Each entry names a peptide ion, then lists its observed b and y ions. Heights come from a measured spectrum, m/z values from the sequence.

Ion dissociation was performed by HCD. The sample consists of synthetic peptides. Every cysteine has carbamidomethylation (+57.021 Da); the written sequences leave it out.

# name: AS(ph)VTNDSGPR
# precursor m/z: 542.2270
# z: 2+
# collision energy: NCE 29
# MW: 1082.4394
	175.119 | 3 y1
	239.043 | 4 b2
	272.172 | 4 y2
	329.193 | 10 y3
	373.675 | 15 y7 2+
	416.225 | 33 y4
	531.252 | 22 y5
	645.295 | 48 y6
	746.343 | 100 y7
	845.411 | 10 y8
END

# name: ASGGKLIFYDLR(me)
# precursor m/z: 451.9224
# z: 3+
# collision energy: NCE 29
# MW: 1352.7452
	159.076 | 22 b2
	189.135 | 13 y1
	290.658 | 4 y4 2+
	302.219 | 100 y2
	364.192 | 1 y5 2+
	401.214 | 6 b5
	417.246 | 35 y3
	514.298 | 18 b6
	541.324 | 3 y8 2+
	569.835 | 3 y9 2+
	580.309 | 47 y4
	598.345 | 11 y10 2+
	627.382 | 20 b7
	641.861 | 27 y11 2+
	727.377 | 67 y5
	774.451 | 8 b8
	840.461 | 51 y6
	953.545 | 34 y7
END

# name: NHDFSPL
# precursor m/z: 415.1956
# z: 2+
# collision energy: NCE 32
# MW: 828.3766
	132.102 | 5 y1
	229.155 | 100 y2
	252.109 | 57 b2
	301.122 | 1 b5 2+
	316.187 | 2 y3
	349.648 | 2 b6 2+
	367.136 | 35 b3
	514.204 | 23 b4
	601.237 | 46 b5
END

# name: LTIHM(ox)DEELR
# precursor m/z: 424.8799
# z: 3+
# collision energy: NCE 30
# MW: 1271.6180
	175.119 | 12 y1
	215.139 | 12 b2
	288.203 | 31 y2
	417.246 | 10 y3
	473.208 | 100 y7 2+
	529.750 | 19 y8 2+
	546.288 | 14 y4
	580.274 | 27 y9 2+
	661.315 | 23 y5
	808.351 | 32 y6
	945.409 | 12 y7
END

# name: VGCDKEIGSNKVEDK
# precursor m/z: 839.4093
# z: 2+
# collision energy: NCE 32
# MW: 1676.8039
	147.113 | 19 y1
	262.140 | 51 y2
	317.128 | 26 b3
	391.182 | 46 y3
	432.155 | 47 b4
	490.251 | 39 y4
	560.250 | 26 b5
	618.346 | 13 y5
	623.836 | 24 y11 2+
	644.322 | 21 b12 2+
	689.292 | 58 b6
	708.843 | 27 b13 2+
	761.364 | 45 y13 2+
	766.357 | 79 b14 2+
	789.875 | 64 y14 2+
	802.376 | 61 b7
	819.421 | 16 y7
	859.398 | 15 b8
	876.442 | 100 y8
	989.526 | 67 y9
	1060.473 | 17 b10
	1118.569 | 52 y10
	1188.568 | 23 b11
	1246.664 | 26 y11
	1287.636 | 26 b12
	1361.691 | 22 y12
	1416.679 | 16 b13
END

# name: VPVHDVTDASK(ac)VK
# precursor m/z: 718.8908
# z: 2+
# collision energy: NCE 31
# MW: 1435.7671
	147.113 | 9 y1
	197.128 | 21 b2
	246.181 | 9 y2
	296.197 | 5 b3
	416.287 | 6 y3
	433.256 | 10 b4
	503.319 | 6 y4
	548.283 | 15 b5
	571.296 | 100 y10 2+
	574.356 | 17 y5
	596.304 | 3 b11 2+
	620.830 | 14 y11 2+
	647.351 | 6 b6
	669.357 | 73 y12 2+
	689.383 | 7 y6
	790.430 | 22 y7
	863.426 | 8 b8
	889.499 | 22 y8
	934.463 | 8 b9
	1004.526 | 49 y9
	1021.495 | 3 b10
	1141.585 | 30 y10
	1191.600 | 9 b11
	1240.653 | 20 y11
	1290.669 | 5 b12
	1337.706 | 3 y12
END

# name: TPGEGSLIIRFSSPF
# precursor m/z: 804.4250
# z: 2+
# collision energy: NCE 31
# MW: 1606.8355
	166.086 | 1 y1
	199.108 | 18 b2
	256.129 | 14 b3
	263.139 | 100 y2
	350.171 | 16 y3
	385.172 | 23 b4
	442.193 | 3 b5
	512.793 | 2 b10 2+
	529.225 | 3 b6
	584.271 | 2 y5
	629.843 | 3 b12 2+
	642.309 | 4 b7
	673.359 | 6 b13 2+
	740.373 | 20 y6
	753.901 | 38 y14 2+
	755.393 | 6 b8
	853.457 | 26 y7
	868.477 | 3 b9
	966.541 | 23 y8
	1024.579 | 3 b10
	1079.625 | 16 y9
	1166.657 | 11 y10
	1223.678 | 34 y11
	1258.679 | 7 b12
	1345.711 | 21 b13
	1352.721 | 7 y12
	1409.742 | 21 y13
END

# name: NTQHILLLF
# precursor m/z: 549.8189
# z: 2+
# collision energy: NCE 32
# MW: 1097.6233
	166.086 | 75 y1
	279.170 | 39 y2
	481.215 | 35 b4
	594.299 | 55 b5
	707.383 | 100 b6
	820.468 | 85 b7
	933.552 | 14 b8
END